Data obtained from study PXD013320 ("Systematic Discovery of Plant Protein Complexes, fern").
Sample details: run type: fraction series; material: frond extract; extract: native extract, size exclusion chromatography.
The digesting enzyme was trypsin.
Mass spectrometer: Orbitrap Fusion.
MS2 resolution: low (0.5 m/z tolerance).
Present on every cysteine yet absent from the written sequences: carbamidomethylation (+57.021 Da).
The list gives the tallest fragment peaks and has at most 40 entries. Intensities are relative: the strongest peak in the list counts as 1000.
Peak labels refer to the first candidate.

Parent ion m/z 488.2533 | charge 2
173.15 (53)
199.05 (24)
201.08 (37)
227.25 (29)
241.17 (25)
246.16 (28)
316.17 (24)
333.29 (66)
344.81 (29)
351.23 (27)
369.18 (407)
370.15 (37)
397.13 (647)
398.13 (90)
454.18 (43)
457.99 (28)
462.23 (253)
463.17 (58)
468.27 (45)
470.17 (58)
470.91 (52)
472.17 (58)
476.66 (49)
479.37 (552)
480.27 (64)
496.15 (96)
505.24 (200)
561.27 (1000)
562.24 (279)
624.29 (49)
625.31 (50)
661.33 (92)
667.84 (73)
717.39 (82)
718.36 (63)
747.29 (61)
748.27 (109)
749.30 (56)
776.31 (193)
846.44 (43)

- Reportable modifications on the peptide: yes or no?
  Nope.

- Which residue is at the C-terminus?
  That is lysine (K).

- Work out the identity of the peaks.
  246.16 y2 +VK, 333.29 y3 +S, 462.23 y4 +E, 561.27 y5 +V, 717.39 y7 +GV, 846.44 y8 +E, 241.17 b2-18, 397.13 b4-18, 496.15 b5-18, 625.31 b6-18, 479.37 precursor-18^2, 398.13 b4-18 M+1, 463.17 y4 M+1, 562.24 y5 M+1

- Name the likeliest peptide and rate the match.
  EEGVVESVK (almost certain, 99%)

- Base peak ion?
  For m/z 561.27, the assignment is y5: the last 5 residues (VESVK), charge 1+.

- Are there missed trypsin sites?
  Missed cleavages: none.

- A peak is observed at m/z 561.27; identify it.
  That peak, m/z 561.27, is y5: the last 5 residues (VESVK), charge 1+.

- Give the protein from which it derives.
  Uncharacterized protein (KP509_24G080600, A0A8T2RWH5), residues 154 to 162.